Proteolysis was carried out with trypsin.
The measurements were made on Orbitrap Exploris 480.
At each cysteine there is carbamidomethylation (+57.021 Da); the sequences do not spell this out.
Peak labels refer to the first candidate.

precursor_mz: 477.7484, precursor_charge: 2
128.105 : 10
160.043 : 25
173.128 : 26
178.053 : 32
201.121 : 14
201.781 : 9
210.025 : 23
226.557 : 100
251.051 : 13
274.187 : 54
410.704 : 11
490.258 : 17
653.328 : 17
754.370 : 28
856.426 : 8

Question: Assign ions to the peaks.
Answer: 173.128 (a2) | 201.121 (b2) | 274.187 (y2) | 490.258 (y4) | 653.328 (y5) | 754.370 (y6)

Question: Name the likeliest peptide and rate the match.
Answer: VTTYTDVR (confidence 99%)

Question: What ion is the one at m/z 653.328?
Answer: The ion observed at m/z 653.328 is y5. It represents the last 5 residues (YTDVR), charge 1+.

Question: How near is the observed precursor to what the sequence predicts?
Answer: m/z calculated: 477.7482. Resulting error: +0.5 ppm.

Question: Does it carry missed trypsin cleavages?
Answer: None were missed.

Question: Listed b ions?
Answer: b2.